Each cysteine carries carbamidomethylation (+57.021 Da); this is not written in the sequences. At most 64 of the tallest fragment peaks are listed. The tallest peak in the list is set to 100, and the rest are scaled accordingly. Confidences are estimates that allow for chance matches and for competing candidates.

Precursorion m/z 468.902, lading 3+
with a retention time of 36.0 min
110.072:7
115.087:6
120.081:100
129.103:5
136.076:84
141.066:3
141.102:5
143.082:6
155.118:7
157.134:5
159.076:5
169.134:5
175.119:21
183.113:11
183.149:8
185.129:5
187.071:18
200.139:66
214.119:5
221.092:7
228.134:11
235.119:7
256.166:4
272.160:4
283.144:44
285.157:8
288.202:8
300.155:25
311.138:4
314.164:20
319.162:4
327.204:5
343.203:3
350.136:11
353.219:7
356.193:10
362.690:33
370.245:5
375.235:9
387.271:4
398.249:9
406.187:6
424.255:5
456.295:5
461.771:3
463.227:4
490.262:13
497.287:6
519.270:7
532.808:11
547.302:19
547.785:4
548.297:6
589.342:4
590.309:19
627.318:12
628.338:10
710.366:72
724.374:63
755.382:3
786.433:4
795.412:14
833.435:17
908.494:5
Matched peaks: y(1) +R at 175.119 | y(3) +LS at 375.235 | y(4) +D at 490.262 | y(5) +H at 627.318 | y(5)++ at 314.164 | y(6) +P at 724.374 | y(6)++ at 362.690 | y(7) +A at 795.412 | y(8) +L at 908.494 | y(9)++ +E at 519.270 | y(10)++ +G at 547.785 | b(2) +FY at 311.138 | a(2) at 283.144 | precursor-NH3+++ at 463.227 | internal LA-CO at 157.134 | internal GE-CO at 159.076 | internal LA at 185.129 | internal GE at 187.071 | internal YG at 221.092 | internal PH at 235.119 | internal GEL at 300.155 | internal YGE at 350.136 | imm(H) at 110.072 | imm(F) at 120.081 | imm(Y) at 136.076
Potential peptides:
#1 FYGELAPHDLSR	0.99
Molecular formula: C64H93N17O19; Matched intensity: 57%; Cleavages seen: 9 of 11; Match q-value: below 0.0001; Protein match: Uncharacterized protein (FRAAL5888, Q0RDF6); Residues: 241-252; Order taken from the database: F1-Y2, L10-S11

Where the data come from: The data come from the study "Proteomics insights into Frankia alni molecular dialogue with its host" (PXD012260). Species: Frankia alni ACN14a. The sample: strain: ACN14a. Cleaved with trypsin. The instrument was Q Exactive.